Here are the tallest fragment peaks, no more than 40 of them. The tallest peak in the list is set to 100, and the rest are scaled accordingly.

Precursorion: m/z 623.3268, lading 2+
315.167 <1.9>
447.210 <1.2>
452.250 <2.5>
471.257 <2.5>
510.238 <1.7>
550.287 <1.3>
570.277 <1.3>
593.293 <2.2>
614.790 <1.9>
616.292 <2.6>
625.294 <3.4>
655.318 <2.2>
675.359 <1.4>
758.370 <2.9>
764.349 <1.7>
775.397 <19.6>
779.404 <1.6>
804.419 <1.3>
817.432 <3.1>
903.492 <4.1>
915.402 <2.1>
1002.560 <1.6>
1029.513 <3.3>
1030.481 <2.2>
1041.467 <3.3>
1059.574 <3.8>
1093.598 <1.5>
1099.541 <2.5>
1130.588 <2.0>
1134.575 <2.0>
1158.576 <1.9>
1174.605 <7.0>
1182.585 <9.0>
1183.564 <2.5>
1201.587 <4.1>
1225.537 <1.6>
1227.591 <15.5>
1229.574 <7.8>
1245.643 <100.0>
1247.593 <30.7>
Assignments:
y(5)	550.287
y(7) +PQ	775.397
y(8) +K	903.492
y(8) 2+	452.250
y(9) +V	1002.560
y(10) +G	1059.574
y(11) +D	1174.605
b(5)	471.257
b(11)	1099.541
y(7)-NH3	758.370
b(8)-H2O	779.404
parent	1245.643
Top candidate: ADGVKPQTNSTK
Estimated confidence: high
PTMs: none
Chemical formula: C51H88N16O20
Backbone bonds with an ion: 7 of 11
From protein: Calcium/calmodulin-dependent protein kinase type II subunit beta (Camk2b, P28652)
Taxon: Mus musculus
Measured neutral mass: 1244.639 Da

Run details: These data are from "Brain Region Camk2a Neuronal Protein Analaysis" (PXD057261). Organism: Mus musculus. Recorded for this sample: extract: BONCAT-labelled protein enrichment (DBCO beads). The protein sample was treated with trypsin for digestion. Instrument = timsTOF Pro.